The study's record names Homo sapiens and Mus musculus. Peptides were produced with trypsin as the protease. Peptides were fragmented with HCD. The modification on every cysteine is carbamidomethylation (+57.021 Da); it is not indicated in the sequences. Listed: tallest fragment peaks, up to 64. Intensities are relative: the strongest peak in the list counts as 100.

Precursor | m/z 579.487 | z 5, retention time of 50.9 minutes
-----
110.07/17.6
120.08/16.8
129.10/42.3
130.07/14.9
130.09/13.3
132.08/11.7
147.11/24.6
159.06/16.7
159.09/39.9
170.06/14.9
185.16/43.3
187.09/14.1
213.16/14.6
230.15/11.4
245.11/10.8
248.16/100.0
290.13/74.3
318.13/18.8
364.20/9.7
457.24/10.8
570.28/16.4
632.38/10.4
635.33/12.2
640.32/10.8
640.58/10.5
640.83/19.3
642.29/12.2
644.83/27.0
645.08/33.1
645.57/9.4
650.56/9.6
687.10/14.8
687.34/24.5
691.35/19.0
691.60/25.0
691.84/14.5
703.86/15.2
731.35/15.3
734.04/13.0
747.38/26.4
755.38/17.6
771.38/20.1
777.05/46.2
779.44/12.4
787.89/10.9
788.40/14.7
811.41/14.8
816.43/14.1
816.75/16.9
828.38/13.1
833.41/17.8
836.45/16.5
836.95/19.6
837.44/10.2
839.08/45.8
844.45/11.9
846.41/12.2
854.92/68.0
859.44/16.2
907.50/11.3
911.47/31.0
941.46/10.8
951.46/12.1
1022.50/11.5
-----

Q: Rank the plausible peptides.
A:
  MWENRQNLLSQSHAYQQFLRDTK: 0.98

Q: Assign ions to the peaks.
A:
| m/z | ion |
|---|---|
| 248.16 | y2 |
| 290.13 | a2 |
| 854.92 | y14++ |
| 129.10 | y1-H2O |
| 159.09 | W immonium |
| 911.47 | y15++ |
| 747.38 | y12++ |
| 147.11 | y1 |
| 318.13 | b2 |
| 110.07 | H immonium |
| 120.08 | F immonium |
| 570.28 | y14+++ |
| 859.44 | y21+++ |
| 703.86 | y11++ |
| 811.41 | y13++ |
| 691.84 | b11-H2O++ |
| 816.43 | y20+++ |
| 130.09 | y1-NH3 |
| 779.44 | y6 |
| 846.41 | y14-NH3++ |
| 635.33 | y10++ |
| 230.15 | y2-H2O |
| 907.50 | y7 |
| 632.38 | y5 |

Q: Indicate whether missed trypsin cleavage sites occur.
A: After R5 and R20; 2 in total.

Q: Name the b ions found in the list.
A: b2.